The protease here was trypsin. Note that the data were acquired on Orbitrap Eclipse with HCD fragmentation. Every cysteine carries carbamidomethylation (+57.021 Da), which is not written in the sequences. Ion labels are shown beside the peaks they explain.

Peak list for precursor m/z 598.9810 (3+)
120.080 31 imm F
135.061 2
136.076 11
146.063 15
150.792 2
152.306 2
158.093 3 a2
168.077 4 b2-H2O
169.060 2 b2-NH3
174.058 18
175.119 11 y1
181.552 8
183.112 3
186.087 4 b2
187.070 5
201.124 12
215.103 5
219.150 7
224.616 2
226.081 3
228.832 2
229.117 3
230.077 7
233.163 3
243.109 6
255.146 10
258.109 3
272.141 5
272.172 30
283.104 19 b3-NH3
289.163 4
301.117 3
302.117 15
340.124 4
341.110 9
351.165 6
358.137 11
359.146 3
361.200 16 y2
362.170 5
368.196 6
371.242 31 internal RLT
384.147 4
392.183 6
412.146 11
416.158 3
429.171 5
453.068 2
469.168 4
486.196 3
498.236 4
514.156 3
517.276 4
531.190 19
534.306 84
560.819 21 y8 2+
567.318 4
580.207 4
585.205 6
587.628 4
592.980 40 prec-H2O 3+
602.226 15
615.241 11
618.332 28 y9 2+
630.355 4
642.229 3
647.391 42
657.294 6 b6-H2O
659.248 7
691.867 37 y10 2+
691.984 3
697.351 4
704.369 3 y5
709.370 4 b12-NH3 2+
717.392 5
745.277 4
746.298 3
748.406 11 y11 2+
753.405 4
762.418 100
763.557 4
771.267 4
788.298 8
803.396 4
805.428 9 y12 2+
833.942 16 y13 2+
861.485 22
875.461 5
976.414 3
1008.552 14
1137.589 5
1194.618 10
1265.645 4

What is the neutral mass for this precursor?
A neutral mass of 1793.921 Da follows from (m/z − 1.00728) × 3.

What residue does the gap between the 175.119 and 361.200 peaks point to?
The separation is 186.081, consistent with tryptophan (W) at residue mass 186.079.

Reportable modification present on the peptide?
Nope.

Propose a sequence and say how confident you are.
QGNLFDFLRLTEWR (confident)

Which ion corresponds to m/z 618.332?
The ion y9 2+ accounts for m/z 618.332: the last 9 residues (DFLRLTEWR), charge 2+.

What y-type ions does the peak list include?
y1, y2, y5, y8, y9, y10, y11, y12 and y13.

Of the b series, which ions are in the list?
b2.

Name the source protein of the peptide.
5'-nucleotidase domain-containing protein 2 (NT5DC2, Q9H857), residues 336 to 349.